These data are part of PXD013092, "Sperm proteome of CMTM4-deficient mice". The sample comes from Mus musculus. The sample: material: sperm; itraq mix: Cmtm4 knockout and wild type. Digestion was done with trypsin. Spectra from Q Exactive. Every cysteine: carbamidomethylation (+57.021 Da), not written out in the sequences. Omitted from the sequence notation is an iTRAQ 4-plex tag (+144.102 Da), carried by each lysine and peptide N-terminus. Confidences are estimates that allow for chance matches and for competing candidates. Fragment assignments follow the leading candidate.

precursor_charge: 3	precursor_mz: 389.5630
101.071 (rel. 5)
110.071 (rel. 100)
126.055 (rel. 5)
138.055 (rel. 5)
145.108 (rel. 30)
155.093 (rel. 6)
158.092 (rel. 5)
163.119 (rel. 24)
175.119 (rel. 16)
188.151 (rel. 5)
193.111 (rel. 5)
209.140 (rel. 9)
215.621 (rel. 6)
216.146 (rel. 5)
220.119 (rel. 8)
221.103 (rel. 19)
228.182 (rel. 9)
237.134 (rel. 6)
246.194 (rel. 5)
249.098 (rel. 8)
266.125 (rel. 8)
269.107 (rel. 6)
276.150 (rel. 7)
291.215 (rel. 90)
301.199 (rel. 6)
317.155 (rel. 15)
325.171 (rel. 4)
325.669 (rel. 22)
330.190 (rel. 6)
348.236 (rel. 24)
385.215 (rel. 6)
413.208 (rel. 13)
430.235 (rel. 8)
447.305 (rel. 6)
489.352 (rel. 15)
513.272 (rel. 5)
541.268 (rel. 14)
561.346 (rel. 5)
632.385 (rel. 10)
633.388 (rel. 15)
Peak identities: y_1 at 291.215, y_3 at 489.352, b_1 at 276.150, b_2 at 413.208, b_3 at 541.268, a_2 at 385.215, a_3 at 513.272, int HV-CO at 209.140, int HV at 237.134, int HQ at 266.125, imm Q at 101.071, imm H at 110.071, intact tag at 145.108
First choice: MHQHVVK 99%
Elemental formula: C46[13C]6H87N15[15N]2O11S
Matched intensity: 54%
Cleavages seen: 5 of 6
Protein: Type 1 phosphatidylinositol 4,5-bisphosphate 4-phosphatase (Pip4p1, Q3TWL2)
Residues: 104-110
Precursor neutral mass: 1165.667 Da
Residues whose order the peaks leave open: none